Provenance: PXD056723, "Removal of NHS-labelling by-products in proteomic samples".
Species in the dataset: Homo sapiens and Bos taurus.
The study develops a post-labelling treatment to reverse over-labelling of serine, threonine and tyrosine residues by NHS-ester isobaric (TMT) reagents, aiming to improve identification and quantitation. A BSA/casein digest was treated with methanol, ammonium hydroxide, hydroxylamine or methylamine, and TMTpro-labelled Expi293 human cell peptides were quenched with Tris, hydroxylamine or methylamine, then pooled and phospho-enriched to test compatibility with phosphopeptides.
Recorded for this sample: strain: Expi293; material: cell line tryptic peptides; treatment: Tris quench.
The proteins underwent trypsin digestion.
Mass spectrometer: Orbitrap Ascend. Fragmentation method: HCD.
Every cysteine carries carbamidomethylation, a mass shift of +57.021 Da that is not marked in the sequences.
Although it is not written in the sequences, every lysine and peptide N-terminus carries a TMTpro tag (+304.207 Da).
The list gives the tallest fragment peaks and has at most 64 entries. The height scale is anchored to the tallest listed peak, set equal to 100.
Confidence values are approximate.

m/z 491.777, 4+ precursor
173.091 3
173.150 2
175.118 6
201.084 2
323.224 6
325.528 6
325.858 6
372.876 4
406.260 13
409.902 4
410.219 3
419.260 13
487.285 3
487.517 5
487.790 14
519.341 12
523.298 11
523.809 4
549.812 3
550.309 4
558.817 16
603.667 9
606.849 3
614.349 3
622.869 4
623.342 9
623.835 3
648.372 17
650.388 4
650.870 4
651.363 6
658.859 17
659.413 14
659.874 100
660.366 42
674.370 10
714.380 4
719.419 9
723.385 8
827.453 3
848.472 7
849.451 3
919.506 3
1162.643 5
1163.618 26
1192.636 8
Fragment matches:
- y7^2, 558.817
- y8^2 +E, 623.342
- y9^2 +A, 658.859
- y10^2 +E, 723.385
- b1 +T, 406.260
- b2 +L, 519.341
- b4 +EA, 719.419
- b5 +E, 848.472
- y7-18^2, 549.812
- y7-17^2, 550.309
- y10-18^2, 714.380
- prec-17^4, 487.517
Suggested sequence: TLEAESHGLDRK (fairly confident)
Formula: C72[13C]14H144N20[15N]4O27
Theoretical neutral mass: 1963.0984 Da
Intensity explained: 23%
Backbone bonds with an ion: 5 of 11
Protein: Signal induced proliferation associated 1 like 1 (SIPA1L1, F1MXV4)
Taxon: Bos taurus
Neutral mass: 1963.079 Da